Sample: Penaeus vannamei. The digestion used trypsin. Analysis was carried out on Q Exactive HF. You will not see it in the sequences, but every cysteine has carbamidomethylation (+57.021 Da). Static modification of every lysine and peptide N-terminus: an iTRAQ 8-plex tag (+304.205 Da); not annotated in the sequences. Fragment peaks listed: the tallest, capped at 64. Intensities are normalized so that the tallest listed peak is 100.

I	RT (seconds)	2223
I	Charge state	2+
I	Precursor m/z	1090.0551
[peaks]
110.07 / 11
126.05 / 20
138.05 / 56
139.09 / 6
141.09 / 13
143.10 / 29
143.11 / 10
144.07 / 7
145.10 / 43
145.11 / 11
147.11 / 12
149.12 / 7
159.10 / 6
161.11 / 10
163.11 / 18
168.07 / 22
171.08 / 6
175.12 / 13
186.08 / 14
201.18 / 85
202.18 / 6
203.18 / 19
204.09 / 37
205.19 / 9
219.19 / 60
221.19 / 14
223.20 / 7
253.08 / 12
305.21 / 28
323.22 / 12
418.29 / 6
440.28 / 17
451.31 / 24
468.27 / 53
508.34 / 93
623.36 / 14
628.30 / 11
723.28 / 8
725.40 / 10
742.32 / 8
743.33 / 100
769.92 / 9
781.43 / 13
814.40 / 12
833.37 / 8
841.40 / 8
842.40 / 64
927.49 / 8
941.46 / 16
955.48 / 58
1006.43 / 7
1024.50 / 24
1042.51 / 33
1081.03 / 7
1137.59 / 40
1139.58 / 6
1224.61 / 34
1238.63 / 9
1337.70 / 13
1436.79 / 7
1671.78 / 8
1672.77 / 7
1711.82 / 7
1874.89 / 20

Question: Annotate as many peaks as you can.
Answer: 451.31: y(1) | 508.34: y(2) | 623.36: y(3) | 781.43: y(5) | 941.46: y(6) | 1137.59: y(8) | 1224.61: y(9) | 1337.70: y(10) | 1711.82: y(13) | 468.27: b(1) | 628.30: b(2) | 743.33: b(3) | 842.40: b(4) | 955.48: b(5) | 1042.51: b(6) | 1139.58: b(7) | 1238.63: b(8) | 1024.50: b(6)-H2O | 440.28: a(1) | 927.49: a(5) | 1081.03: p-H2O 2+ | 305.21: cleaved tag

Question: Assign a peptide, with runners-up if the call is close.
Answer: YCDVISPVCGTDGK
Confidence: near certain
Other contenders: none close

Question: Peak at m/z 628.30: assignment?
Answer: Peak at m/z 628.30, assigned b(2): the first 2 residues (YC), charge 1+.